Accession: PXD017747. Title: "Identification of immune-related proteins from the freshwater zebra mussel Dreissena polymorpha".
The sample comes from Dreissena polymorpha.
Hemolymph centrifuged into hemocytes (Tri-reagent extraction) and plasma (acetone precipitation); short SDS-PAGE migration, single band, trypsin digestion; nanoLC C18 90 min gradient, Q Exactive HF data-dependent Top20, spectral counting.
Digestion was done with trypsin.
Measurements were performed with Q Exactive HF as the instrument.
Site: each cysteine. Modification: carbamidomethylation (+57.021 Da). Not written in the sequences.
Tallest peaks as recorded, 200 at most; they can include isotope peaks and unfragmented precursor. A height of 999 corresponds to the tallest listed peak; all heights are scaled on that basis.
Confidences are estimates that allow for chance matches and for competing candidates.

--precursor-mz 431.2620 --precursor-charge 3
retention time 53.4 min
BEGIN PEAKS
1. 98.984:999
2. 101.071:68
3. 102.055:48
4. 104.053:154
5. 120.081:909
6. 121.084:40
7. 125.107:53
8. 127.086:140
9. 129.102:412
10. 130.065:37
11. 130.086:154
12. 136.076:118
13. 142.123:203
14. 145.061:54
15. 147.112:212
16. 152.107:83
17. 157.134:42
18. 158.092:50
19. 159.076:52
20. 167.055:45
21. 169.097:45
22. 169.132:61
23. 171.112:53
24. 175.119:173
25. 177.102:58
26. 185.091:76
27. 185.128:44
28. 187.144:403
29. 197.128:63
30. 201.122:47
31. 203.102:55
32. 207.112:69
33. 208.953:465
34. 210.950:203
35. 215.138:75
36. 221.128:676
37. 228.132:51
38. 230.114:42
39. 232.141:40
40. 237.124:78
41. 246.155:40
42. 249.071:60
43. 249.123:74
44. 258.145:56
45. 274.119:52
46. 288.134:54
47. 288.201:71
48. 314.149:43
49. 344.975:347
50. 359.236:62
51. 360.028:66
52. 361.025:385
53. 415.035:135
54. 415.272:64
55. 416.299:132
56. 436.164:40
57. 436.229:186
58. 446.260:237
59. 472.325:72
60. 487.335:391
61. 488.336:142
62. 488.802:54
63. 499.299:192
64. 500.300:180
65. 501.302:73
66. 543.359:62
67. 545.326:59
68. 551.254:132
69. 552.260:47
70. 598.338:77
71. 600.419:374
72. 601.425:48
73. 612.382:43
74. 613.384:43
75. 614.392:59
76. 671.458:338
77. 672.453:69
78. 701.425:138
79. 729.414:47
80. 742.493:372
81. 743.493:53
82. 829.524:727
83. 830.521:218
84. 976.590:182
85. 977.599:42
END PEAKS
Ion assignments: 147.112 (y1), 416.299 (y3), 487.335 (y4), 600.419 (y5), 671.458 (y6), 742.493 (y7), 829.524 (y8), 415.272 (y8²⁺), 976.590 (y9), 488.802 (y9²⁺), 215.138 (b2), 129.102 (y1-H2O), 130.086 (y1-NH3), 197.128 (b2-H2O), 187.144 (a2), 230.114 (SAA internal), 120.081 (F immonium), 121.084 (F immonium+i), 488.336 (y4+i), 601.425 (y5+i), 743.493 (y7+i), 830.521 (y8+i), 977.599 (y9+i)
Sequence: LTTFSAALALRK (99%)
Modified residues: none
Calculated mass: 1290.7660 Da
Matched intensity: 42%
Cleavages seen: 9 of 11
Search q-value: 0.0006